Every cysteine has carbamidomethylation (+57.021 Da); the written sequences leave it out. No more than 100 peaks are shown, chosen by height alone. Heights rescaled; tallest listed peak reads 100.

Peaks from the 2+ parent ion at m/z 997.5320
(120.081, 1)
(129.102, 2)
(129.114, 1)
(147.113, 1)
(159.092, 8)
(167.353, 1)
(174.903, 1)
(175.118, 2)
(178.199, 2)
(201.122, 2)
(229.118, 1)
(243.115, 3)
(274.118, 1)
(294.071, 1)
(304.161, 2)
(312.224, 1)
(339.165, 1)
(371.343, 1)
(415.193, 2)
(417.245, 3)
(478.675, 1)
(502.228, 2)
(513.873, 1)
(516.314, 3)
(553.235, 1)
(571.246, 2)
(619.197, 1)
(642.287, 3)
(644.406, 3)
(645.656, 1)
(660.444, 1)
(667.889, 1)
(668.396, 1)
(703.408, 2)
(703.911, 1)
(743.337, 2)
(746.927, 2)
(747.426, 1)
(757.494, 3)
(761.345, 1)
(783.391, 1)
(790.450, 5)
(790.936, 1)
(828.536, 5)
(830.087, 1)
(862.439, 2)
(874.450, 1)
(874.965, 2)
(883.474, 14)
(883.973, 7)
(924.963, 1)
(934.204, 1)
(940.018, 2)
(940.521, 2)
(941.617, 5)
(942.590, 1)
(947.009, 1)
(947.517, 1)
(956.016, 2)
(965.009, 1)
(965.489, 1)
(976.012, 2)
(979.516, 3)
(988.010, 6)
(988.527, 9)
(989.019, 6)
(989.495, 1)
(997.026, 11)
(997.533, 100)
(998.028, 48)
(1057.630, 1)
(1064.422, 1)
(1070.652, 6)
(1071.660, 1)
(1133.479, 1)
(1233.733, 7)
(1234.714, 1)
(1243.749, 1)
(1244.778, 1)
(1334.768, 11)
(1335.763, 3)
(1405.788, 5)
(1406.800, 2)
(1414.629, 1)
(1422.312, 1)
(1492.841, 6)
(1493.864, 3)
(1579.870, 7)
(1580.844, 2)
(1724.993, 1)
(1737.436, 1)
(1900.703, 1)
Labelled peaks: y1 +R 175.118, y2 +E 304.161, y3 +I 417.245, y4 +V 516.314, y5 +K 644.406, y6 +L 757.494, y7 +A 828.536, y8 +L 941.617, y9 +E 1070.652, y10 +Y 1233.733, y11 +T 1334.768, y11^2+ 667.889, y12 +A 1405.788, y12^2+ 703.408, y13 +S 1492.841, y13^2+ 746.927, y14 +S 1579.870, y14^2+ 790.450, y15^2+ +W 883.474, y16^2+ +I 940.018, b2 +DI 229.118, b3 +W 415.193, b4 +S 502.228, b7 +SAT 761.345, y15-NH3^2+ 874.965, b5-H2O 571.246, b6-H2O 642.287, b7-H2O 743.337, a2 201.122, prec-H2O^2+ 988.527, prec^2+ 997.533, int WS 274.118, immonium R 129.114, immonium W 159.092, y11^2+ iso1 668.396, y12^2+ iso1 703.911, y13^2+ iso1 747.426, y15^2+ iso1 883.973, y16^2+ iso1 940.521, prec^2+ iso1 998.028, y9 iso1 1071.660, y11 iso1 1335.763, y12 iso1 1406.800
Suggested sequence: DIWSSATYELALKVIER - high
PTMs: none; Formula: C91H144N22O28; Calculated mass: 1993.0520 Da; Share of listed intensity explained: 78%; Bonds covered: 16 of 16

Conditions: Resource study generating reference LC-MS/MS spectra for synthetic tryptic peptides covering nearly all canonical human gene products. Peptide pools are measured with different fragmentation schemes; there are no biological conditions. Experimental condition: run type: standard. Precursors were fragmented using HCD. The peptides are synthetic standards.